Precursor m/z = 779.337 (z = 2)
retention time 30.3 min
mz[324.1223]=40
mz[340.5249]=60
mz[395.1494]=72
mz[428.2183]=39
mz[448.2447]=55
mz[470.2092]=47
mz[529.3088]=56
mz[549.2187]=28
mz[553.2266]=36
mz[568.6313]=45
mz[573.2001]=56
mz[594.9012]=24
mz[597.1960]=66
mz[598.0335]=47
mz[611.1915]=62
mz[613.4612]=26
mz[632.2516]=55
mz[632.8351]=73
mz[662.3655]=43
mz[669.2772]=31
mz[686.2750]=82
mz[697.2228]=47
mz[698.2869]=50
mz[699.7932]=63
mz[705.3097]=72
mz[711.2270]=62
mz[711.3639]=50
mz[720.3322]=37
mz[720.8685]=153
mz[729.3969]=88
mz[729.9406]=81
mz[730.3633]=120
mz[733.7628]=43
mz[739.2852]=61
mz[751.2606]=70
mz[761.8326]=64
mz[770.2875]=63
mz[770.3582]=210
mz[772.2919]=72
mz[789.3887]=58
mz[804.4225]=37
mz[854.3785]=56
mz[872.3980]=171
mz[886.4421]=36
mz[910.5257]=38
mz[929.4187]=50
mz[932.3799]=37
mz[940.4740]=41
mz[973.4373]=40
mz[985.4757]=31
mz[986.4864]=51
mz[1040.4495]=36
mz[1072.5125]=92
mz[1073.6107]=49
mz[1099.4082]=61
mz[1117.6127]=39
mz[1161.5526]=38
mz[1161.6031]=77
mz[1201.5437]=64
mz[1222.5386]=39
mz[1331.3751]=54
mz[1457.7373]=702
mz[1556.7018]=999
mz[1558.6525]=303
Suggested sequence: LY(+79.97)ESLTYSQMSR, very likely, 90%
Modifications: phosphorylation on Y2
Calculated mass: 1556.6582 Da
Intensity explained: 10%
Bond coverage: 4 of 11
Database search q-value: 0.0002
Protein: Chromodomain-helicase-DNA-binding protein 6 (CHD6, Q8TD26)
Peak assignments: 573.2001 is b(4), 686.2750 is b(5), 854.3785 is y(7)-H2O, 872.3980 is y(7), 932.3799 is b(7)-H2O, 985.4757 is y(8), 1072.5125 is y(9), 1201.5437 is y(10)

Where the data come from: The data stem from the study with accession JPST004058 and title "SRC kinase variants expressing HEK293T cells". This sample is of Homo sapiens origin. Experimental condition: strain: HEK293T; material: cell lysate; extract: TiO2 phosphopeptide enrichment. Proteins were subjected to digestion with trypsin.